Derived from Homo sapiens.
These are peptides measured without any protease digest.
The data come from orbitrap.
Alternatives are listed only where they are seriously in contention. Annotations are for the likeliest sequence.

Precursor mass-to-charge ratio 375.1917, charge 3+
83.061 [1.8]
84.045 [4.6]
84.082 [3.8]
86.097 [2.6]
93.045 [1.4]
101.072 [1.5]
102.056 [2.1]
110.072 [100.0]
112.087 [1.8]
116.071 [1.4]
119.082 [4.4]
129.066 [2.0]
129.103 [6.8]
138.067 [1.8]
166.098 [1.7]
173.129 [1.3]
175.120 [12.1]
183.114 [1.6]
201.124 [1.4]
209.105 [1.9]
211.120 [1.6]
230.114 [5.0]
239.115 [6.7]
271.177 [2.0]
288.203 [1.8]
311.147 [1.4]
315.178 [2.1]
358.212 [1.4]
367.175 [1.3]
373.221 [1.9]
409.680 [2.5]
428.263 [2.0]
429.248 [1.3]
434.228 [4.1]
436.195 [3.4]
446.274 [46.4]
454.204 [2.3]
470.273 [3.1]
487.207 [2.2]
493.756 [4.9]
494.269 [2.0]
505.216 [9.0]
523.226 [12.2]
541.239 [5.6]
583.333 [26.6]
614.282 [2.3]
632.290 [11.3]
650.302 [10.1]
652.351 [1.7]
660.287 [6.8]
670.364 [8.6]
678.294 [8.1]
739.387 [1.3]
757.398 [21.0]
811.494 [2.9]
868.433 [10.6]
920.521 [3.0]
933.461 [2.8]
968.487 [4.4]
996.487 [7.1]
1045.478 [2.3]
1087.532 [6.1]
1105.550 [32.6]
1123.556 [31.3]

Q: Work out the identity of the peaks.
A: 84.045 = immonium Q-NH3; 86.097 = immonium L/I; 101.072 = immonium Q; 110.072 = immonium H; 112.087 = immonium R-NH3; 173.129 = internal-SL-CO; 175.120 = y1; 183.114 = internal-SL-H2O; 201.124 = internal-SL; 209.105 = internal-HA; 211.120 = a2; 230.114 = internal-TQ; 239.115 = b2; 271.177 = y2-NH3; 288.203 = y2; 358.212 = y3-NH3; 367.175 = b3; 409.680 = b8-H2O^2+; 428.263 = y4-H2O; 429.248 = y4-NH3; 434.228 = y8-H2O^2+; 436.195 = b4-H2O; 446.274 = y4; 454.204 = b4; 493.756 = y9^2+; 523.226 = b5-H2O; 541.239 = b5; 583.333 = y5; 650.302 = a6; 652.351 = y6-H2O; 660.287 = b6-H2O; 670.364 = y6; 678.294 = b6; 739.387 = y7-H2O; 757.398 = y7; 868.433 = y8-NH3; 968.487 = y9-H2O; 1123.556 = precursor

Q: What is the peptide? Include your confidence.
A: HTQSSHASLR
Assignment confidence: secure, 99%
Next best: n/a

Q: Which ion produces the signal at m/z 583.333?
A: The ion y5 accounts for m/z 583.333: the last 5 residues (HASLR), charge 1+.